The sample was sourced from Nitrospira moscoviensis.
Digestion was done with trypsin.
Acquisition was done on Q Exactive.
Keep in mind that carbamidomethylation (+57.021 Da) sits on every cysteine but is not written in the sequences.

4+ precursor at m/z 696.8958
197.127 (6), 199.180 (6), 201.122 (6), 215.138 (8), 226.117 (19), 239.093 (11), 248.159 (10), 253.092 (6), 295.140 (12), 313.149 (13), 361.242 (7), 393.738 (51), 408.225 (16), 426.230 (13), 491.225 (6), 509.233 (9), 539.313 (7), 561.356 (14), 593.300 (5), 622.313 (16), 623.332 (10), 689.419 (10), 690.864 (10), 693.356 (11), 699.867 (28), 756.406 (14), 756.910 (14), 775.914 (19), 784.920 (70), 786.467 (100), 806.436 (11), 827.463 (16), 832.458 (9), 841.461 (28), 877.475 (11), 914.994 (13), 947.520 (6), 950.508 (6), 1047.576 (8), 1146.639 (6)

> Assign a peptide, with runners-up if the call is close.
ELEHLALAGLVHDIGLFAVPQSILTK, almost certain

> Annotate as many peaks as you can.
197.13 (VP internal), 201.12 (SI internal), 215.14 (a2), 226.12 (PQ internal), 248.16 (y2), 253.09 (HD internal), 295.14 (PQS-H2O internal), 313.15 (PQS internal), 361.24 (y3), 393.74 (y7^2+), 426.23 (PQSI internal), 491.23 (b4-H2O), 509.23 (b4), 539.31 (PQSIL internal), 561.36 (y5), 622.31 (b5), 689.42 (y6), 690.86 (b13-H2O^2+), 693.36 (b6), 699.87 (b13^2+), 756.41 (b14^2+), 756.91 (b14^2+ 13C), 775.91 (b15-H2O^2+), 784.92 (b15^2+), 786.47 (y7), 806.44 (b7), 832.46 (b16-H2O^2+), 841.46 (b16^2+), 877.48 (b8), 914.99 (b17^2+), 950.51 (b18^2+), 1047.58 (b10), 1146.64 (b11)

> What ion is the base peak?
The annotation at m/z 786.467 is y7, which stands for the last 7 residues (PQSILTK), charge 1+.

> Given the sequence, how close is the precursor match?
The theoretical m/z is 696.8969, which gives an error of -1.6 ppm.

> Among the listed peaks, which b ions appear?
b4, b5, b6, b7, b8, b10, b11, b13, b14, b15, b16, b17 and b18.

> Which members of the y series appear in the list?
y2, y3, y5, y6 and y7.